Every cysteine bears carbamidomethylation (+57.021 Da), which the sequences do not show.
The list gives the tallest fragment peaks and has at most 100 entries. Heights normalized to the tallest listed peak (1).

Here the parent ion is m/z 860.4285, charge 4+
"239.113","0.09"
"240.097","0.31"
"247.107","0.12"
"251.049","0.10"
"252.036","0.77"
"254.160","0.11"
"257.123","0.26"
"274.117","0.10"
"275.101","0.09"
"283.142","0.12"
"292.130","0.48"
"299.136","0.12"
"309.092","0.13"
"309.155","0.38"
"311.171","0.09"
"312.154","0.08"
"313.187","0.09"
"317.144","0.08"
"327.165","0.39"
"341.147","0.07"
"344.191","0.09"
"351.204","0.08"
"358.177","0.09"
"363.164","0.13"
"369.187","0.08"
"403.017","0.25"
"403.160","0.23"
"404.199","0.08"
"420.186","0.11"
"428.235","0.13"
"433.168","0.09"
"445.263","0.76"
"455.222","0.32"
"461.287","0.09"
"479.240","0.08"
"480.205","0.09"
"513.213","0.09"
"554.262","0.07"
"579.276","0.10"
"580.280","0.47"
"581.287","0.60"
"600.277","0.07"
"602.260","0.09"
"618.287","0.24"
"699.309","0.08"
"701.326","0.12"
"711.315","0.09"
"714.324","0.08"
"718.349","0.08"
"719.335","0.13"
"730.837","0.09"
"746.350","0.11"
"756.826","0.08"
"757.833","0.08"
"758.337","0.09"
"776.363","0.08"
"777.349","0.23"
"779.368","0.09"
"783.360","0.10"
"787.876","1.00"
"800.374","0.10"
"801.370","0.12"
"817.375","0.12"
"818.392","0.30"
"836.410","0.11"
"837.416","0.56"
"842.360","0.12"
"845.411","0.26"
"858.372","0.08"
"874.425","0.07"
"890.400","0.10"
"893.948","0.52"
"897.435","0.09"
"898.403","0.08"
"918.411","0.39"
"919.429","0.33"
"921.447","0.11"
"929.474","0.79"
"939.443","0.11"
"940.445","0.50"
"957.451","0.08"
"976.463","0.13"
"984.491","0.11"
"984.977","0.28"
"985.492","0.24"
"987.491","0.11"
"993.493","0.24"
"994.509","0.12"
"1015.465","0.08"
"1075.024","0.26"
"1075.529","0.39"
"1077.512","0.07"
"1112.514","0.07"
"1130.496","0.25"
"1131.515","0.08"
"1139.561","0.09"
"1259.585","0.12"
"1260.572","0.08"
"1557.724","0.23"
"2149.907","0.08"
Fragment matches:
* 299.14 = int. STQ-H2O
* 309.16 = int. PTQ-H2O
* 313.19 = int. QAI
* 317.14 = int. STQ
* 327.17 = int. PTQ
* 363.16 = int. YQA
* 420.19 = int. QQY
* 428.24 = y3-NH3
* 445.26 = y3
* 455.22 = int. PTQQ
* 479.24 = y7^2+
* 480.21 = int. STQY
* 618.29 = int. PTQQY
* 718.35 = b7-NH3
* 730.84 = y11-NH3^2+
* 746.35 = int. PTQQYQ
* 779.37 = y12-NH3^2+
* 787.88 = y12^2+
* 818.39 = b8-H2O
* 836.41 = b8
* 837.42 = y13^2+
* 893.95 = y14^2+
* 929.47 = y15^2+
* 939.44 = y7-H2O
* 940.45 = y7-NH3
* 957.45 = y7
* 984.49 = y16-H2O^2+
* 984.98 = y16-NH3^2+
* 993.49 = y16^2+
* 1075.02 = y17^2+
* 1075.53 = y17^2+ isotope
* 1557.72 = y12-NH3
Match: VVSTQYGTPTQQYQAIVPTQYQPHYDNRR
Reliability: 0.90
Calculated mass: 3437.6753 Da; Precursor error: +2.8 ppm; Bonds covered: 9 of 28; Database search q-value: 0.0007; Protein: Roquin-1 (rc3h1, Q6NUC6); Protein's organism: Xenopus laevis

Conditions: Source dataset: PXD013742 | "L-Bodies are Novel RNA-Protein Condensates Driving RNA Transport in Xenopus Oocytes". Origin (species): Xenopus laevis. Experimental condition: material: oocyte lysate, cross-linked, size-exclusion void-volume fractions; time: stage II oocyte. Proteins were proteolysed with trypsin. Source instrument: Q Exactive.